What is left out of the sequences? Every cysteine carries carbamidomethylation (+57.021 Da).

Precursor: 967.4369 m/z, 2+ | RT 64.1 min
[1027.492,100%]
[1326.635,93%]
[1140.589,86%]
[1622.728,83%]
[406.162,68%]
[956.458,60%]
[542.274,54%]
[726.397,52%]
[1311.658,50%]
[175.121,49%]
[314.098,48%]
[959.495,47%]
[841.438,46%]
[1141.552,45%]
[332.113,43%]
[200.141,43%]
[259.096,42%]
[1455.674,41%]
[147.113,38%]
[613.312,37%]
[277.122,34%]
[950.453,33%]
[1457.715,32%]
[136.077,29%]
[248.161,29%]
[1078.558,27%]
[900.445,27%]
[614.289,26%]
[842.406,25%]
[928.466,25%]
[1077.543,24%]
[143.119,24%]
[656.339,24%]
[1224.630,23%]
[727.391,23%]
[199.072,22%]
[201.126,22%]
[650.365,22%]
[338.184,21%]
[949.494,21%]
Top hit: DSEFEGELADDLAGFYR
ID confidence: confident, 99%
PTMs: none | Precursor error: +11.1 ppm | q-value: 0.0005 | Protein match: Aminopeptidase N (ANPEP, P15144) | Species: Homo sapiens | Measured neutral mass: 1932.859 Da | Residues the ladder does not order: D1-E3, G6-E7, G14-F15
Marked peaks:
mz,ion
136.077,imm. Y
175.121,y1
277.122,internal-EF
314.098,b3-H2O
332.113,b3
338.184,y2
406.162,internal-EFE
542.274,y4
613.312,y5
726.397,y6
841.438,y7
956.458,y8
1027.492,y9
1140.589,y10
1326.635,y12
1455.674,y13

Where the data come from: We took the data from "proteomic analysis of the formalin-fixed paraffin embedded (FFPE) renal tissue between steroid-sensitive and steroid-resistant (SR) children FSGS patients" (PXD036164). The specimen is from Homo sapiens. Experimental condition: material: kidney biopsy, formalin-fixed paraffin-embedded; clinical group: focal segmental glomerulosclerosis (children). Digestion was done with trypsin. Spectra were recorded on Q Exactive HF using HCD fragmentation.